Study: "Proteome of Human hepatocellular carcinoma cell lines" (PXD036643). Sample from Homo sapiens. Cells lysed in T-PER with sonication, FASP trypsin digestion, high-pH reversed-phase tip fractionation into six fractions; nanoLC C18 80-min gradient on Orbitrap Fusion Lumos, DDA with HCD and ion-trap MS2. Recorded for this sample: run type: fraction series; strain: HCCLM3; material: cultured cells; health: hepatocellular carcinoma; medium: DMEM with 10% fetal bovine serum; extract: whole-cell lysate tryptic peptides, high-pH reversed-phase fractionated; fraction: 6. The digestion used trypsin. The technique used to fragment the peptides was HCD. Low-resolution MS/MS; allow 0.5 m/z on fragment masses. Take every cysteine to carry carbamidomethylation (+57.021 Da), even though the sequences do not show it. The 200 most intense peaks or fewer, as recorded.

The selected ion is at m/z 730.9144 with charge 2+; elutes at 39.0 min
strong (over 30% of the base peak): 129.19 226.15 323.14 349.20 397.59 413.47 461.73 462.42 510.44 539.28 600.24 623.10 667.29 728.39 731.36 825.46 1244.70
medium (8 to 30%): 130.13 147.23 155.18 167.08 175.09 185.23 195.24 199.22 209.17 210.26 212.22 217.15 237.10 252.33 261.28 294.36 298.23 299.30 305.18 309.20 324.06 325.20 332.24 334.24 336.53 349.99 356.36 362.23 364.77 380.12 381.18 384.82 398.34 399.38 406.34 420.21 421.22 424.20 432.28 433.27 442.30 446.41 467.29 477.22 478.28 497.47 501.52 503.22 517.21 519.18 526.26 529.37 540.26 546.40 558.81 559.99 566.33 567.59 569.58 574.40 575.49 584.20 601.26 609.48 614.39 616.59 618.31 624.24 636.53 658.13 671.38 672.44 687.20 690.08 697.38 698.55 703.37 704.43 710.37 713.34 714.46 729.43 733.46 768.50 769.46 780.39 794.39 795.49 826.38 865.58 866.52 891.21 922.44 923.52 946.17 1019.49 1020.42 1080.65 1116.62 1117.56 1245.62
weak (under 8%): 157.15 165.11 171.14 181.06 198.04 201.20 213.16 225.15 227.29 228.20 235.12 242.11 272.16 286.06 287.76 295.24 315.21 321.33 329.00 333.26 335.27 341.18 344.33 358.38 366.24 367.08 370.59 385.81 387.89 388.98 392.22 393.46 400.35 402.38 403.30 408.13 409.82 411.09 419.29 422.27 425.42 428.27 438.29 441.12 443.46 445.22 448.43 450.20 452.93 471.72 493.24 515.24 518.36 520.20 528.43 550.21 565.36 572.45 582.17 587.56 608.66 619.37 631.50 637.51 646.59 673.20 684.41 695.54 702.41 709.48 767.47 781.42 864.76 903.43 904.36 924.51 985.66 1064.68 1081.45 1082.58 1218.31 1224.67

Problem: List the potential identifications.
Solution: {"KPPGPPPGPPPPQVV": "99%"}

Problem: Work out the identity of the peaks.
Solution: 217.15 y2, 442.30 y4, 539.28 y5, 733.46 y7, 226.15 b2, 323.14 b3, 477.22 b5, 574.40 b6, 671.38 b7, 728.39 b8, 825.46 b9, 413.47 b9 2+, 922.44 b10, 461.73 b10 2+, 1019.49 b11, 510.44 b11 2+, 1116.62 b12, 1244.70 b13, 623.10 b13 2+, 424.20 y4-H2O, 618.31 y6-H2O, 209.17 b2-NH3, 305.18 b3-H2O, 362.23 b4-H2O, 710.37 b8-H2O, 540.26 y5 M+1, 575.49 b6 M+1, 729.43 b8 M+1, 826.38 b9 M+1, 1020.42 b11 M+1, 1117.56 b12 M+1, 1245.62 b13 M+1

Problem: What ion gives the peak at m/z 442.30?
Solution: m/z 442.30 is labelled y4, which refers to the last 4 residues (PQVV), charge 1+.

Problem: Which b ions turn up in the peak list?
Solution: b2, b3, b5, b6, b7, b8, b9, b10, b11, b12 and b13.